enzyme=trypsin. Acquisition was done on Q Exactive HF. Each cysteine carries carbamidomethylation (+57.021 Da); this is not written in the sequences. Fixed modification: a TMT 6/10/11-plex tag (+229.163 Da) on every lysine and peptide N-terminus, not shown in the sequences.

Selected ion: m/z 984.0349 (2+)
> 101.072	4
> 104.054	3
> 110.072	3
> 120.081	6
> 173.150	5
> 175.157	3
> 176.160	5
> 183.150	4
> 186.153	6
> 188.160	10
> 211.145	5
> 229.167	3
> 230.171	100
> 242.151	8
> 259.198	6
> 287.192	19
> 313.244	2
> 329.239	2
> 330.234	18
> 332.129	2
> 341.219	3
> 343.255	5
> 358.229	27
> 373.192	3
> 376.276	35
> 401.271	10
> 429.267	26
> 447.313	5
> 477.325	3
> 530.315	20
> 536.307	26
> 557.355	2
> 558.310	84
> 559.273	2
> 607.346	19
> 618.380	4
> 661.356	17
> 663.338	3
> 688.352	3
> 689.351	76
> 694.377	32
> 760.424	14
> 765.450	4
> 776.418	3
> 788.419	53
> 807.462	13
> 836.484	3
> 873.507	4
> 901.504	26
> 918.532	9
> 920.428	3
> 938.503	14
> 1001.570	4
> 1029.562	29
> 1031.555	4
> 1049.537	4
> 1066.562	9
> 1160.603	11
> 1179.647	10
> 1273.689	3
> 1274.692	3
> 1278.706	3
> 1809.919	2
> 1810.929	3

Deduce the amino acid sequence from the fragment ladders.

The neutral mass is 1966.055 Da for the 2+ precursor at m/z 984.0349.

y series, reading in from the C-terminus, initial value water plus a proton (19.018):
y1 376.276: +357.258 = K(+229.16)
y2 536.307: +160.031 = C(+57.02)
y3 607.346: +71.039 = A
y4 694.377: +87.031 = S
y5 807.462: +113.085 = L/I
y6 938.503: +131.041 = M
y7 1066.562: +128.059 = Q
y8 1179.647: +113.085 = L/I
y9 1278.706: +99.059 = V
Subtracting the last y ion from MH+: 688.36 = unidentified residues

Reading the b ions from the N-terminus, with a proton (1.007) as the start:
b1 287.192: +286.185 = G with the terminal +229.16
b2 358.229: +71.037 = A
b3 429.267: +71.038 = A
b4 558.310: +129.043 = E
b5 689.351: +131.041 = M
b6 788.419: +99.068 = V
b7 901.504: +113.085 = L/I
b8 1029.562: +128.058 = Q
b9 1160.603: +131.041 = M
b10 1273.689: +113.086 = L/I

So the match is GAAEMVLQMISACK, and its mass works out to 1966.046 Da. Caveat: nothing in these steps tells L from I.

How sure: secure
Peaks accounted for: {"230.171": "whole tag", "558.310": "b4", "689.351": "b5", "788.419": "b6", "376.276": "y1", "694.377": "y4", "1029.562": "b8", "358.229": "b2", "901.504": "b7", "536.307": "y2", "429.267": "b3", "530.315": "a4", "607.346": "y3", "287.192": "b1", "330.234": "a2", "661.356": "a5", "760.424": "a6", "938.503": "y6", "807.462": "y5", "1160.603": "b9", "401.271": "a3", "1179.647": "y8", "1066.562": "y7", "242.151": "int(LQ)", "259.198": "a1", "1049.537": "y7-NH3", "101.072": "immonium Q", "873.507": "a7", "1001.570": "a8", "373.192": "int(LQM)", "341.219": "int(VLQ)", "1278.706": "y9", "104.054": "immonium M", "1274.692": "b10 iso1", "1273.689": "b10", "332.129": "int(AEM)"}